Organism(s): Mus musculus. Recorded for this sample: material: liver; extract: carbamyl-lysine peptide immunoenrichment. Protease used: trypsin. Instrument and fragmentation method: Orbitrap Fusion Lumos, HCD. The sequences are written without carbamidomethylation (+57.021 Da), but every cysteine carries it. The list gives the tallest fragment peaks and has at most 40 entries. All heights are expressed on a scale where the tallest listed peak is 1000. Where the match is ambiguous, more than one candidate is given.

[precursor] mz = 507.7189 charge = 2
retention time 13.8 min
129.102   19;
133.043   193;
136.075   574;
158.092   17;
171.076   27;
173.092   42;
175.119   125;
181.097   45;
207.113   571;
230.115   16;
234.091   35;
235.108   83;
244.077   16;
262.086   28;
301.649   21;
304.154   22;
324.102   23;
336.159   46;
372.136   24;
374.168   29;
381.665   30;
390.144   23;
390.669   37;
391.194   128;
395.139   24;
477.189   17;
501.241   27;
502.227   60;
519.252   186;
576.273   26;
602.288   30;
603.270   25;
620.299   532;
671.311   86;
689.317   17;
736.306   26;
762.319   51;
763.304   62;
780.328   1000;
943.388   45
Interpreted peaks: 175.119 (y(1)), 391.194 (y(3)), 519.252 (y(4)), 620.299 (y(5)), 780.328 (y(6)), 390.669 (y(6)²⁺), 943.388 (y(7)), 235.108 (b(2)), 395.139 (b(3)), 158.092 (y(1)-NH3), 374.168 (y(3)-NH3), 501.241 (y(4)-H2O), 502.227 (y(4)-NH3), 602.288 (y(5)-H2O), 603.270 (y(5)-NH3), 301.649 (y(5)-H2O²⁺), 762.319 (y(6)-H2O), 763.304 (y(6)-NH3), 381.665 (y(6)-H2O²⁺), 207.113 (a(2)), 230.115 (int. TQ), 234.091 (int. CT-CO), 244.077 (int. CT-H2O), 262.086 (int. CT), 324.102 (int. YC), 372.136 (int. CTQ-H2O), 390.144 (int. CTQ), 133.043 (Imm-C(cam)), 136.075 (Imm-Y)
Call: AYCTQSER
Confidence: 99%
Formula: C40H63N13O16S
Calculated monoisotopic mass: 1013.4236 Da
Explained intensity: 92%
Backbone bonds with an ion: 6 of 7
From protein: GDH/6PGL endoplasmic bifunctional protein (H6pd, Q8CFX1)
Protein positions: 374-381
Observed mass: 1013.423 Da
Order not fixed by the main ion series: S6-E7